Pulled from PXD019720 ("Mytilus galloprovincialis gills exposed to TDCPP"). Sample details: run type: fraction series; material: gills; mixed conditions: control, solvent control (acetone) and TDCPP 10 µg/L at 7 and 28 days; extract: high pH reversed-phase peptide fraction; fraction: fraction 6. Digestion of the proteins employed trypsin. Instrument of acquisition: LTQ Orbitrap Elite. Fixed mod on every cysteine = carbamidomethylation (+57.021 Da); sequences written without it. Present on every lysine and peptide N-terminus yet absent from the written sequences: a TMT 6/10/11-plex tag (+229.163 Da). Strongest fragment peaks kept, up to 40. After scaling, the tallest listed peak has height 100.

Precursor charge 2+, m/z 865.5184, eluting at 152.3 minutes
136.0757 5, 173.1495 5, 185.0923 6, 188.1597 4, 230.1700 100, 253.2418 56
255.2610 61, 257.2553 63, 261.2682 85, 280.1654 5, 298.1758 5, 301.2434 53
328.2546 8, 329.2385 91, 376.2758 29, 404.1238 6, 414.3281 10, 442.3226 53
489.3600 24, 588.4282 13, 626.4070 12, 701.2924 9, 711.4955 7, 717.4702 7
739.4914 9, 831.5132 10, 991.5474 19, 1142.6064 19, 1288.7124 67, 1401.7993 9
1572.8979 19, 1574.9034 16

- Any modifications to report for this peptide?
  No reportable modification.

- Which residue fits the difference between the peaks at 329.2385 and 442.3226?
  The spacing comes out at 113.0841. That corresponds to leucine or isoleucine (L/I), residue mass 113.0841.

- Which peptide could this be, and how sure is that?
  VLPSICNEVLK
ID confidence: confident, 99%

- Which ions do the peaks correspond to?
  int. PS at 185.0923, intact tag at 230.1700, int. LPS-H2O at 280.1654, int. LPS at 298.1758, a1 at 301.2434, b1 at 329.2385, y1 at 376.2758, int. CNE at 404.1238, a2 at 414.3281, b2 at 442.3226, y2 at 489.3600, y3 at 588.4282, b4 at 626.4070, int. PSICNE at 701.2924, a5 at 711.4955, y4 at 717.4702, b5 at 739.4914, y5 at 831.5132, y6 at 991.5474, b8 at 1142.6064, y9 at 1288.7124, y10 at 1401.7993

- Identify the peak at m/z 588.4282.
  The identity of the m/z 588.4282 peak is y3: the last 3 residues (VLK), charge 1+.

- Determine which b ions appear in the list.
  b1, b2, b4, b5 and b8.